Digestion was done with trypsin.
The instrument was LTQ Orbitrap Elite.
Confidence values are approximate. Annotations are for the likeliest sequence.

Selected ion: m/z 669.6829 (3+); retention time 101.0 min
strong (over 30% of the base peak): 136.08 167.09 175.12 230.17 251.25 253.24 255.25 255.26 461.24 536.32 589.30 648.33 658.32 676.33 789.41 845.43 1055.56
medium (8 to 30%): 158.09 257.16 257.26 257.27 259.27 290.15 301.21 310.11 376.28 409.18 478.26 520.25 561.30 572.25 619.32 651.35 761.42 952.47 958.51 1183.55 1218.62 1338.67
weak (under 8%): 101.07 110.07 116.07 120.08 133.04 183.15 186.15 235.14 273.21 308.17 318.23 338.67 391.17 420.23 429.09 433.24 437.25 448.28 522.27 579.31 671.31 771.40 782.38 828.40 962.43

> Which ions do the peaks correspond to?
- y1 +R, 175.12
- y3 +YV, 437.25
- y4 +V, 536.32
- y5 +D, 651.35
- y6 +H(+57.02), 845.43
- y7 +L, 958.51
- y8 +P, 1055.56
- y9 +Y, 1218.62
- b1 +(+229.16)-A, 301.21
- b2 +C(+57.02), 461.24
- b3 +Q, 589.30
- b4 +S, 676.33
- b5 +I, 789.41
- b6 +Y, 952.47
- y1-17, 158.09
- y2-17, 257.16
- y3-17, 420.23
- y6-17, 828.40
- b4-18, 658.32
- b5-18, 771.40
- a1, 273.21
- a2, 433.24
- a3, 561.30
- a4, 648.33
- a5, 761.42
- internal-LH(+57.02), 308.17
- internal-H(+57.02)D, 310.11
- internal-H(+57.02)DV, 409.18
- internal-PLH(+57.02)D, 520.25
- internal-LH(+57.02)DV, 522.27
- internal-H(+57.02)DVY, 572.25
- internal-PLH(+57.02)DV, 619.32
- internal-PLH(+57.02)DVY, 782.38
- immonium Q, 101.07
- immonium H, 110.07
- immonium C(cam), 133.04
- immonium Y, 136.08
- cleaved tag, 230.17

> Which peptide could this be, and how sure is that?
(+229.16)-AC(+57.02)QSIYPLH(+57.02)DVYVR
Confidence: 90%
Lower-ranked matches: nothing close

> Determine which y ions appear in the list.
y1, y3, y4, y5, y6, y7, y8 and y9.

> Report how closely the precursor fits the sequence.
Expected m/z 669.6822; deviation +1.1 ppm.

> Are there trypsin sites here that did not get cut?
Zero missed sites.

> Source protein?
Small ribosomal subunit protein eS1 (RPS3A, A0A3Q2DBU0), residues 200 to 213.